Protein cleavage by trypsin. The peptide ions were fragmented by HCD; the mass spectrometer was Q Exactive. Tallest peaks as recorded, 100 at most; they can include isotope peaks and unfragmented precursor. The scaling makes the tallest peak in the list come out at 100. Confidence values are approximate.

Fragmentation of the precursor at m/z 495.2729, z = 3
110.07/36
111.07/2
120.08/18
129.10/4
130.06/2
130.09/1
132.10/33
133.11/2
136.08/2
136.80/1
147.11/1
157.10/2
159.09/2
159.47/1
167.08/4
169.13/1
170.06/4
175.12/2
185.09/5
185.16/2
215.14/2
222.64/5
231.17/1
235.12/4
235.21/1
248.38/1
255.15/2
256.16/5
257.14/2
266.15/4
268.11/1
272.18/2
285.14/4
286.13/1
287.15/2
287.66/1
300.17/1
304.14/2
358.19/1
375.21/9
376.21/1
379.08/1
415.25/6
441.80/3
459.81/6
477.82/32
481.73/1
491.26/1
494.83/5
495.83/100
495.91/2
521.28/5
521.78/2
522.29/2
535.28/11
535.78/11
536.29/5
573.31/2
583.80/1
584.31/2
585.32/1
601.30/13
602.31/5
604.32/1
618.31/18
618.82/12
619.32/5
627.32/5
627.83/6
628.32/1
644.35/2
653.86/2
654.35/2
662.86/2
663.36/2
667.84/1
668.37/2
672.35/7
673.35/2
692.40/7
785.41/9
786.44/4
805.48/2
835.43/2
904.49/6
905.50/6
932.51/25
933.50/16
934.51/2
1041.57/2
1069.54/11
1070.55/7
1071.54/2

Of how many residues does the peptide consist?
Residues: 13.

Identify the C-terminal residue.
Leucine or isoleucine (L/I).

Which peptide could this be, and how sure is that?
FRAPEALFHPSVL
P(correct): 99%

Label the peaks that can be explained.
ion	m/z
y_1	132.10
y_2	231.17
y_4	415.25
b_3	375.21
b_5	601.30
b_6	672.35
b_8	932.51
b_9	1069.54
b_9++	535.28
b_10++	583.80
b_11++	627.32
b_2-NH3	287.15
b_3-NH3	358.19
b_6-H2O	654.35
b_11-H2O++	618.31
b_11-NH3++	618.82
b_12-H2O++	667.84
a_5	573.31
a_6	644.35
PS-CO internal	157.10
PS-H2O internal	167.08
PS internal	185.09
HP internal	235.12
FH-CO internal	257.14
FH internal	285.14
imm. H	110.07
imm. F	120.08
imm. H iso1	111.07
y_1 iso1	133.11
b_3 iso1	376.21
b_5 iso1	602.31
b_11++ iso1	627.83
b_8 iso1	933.50
b_8 iso2	934.51
b_9 iso1	1070.55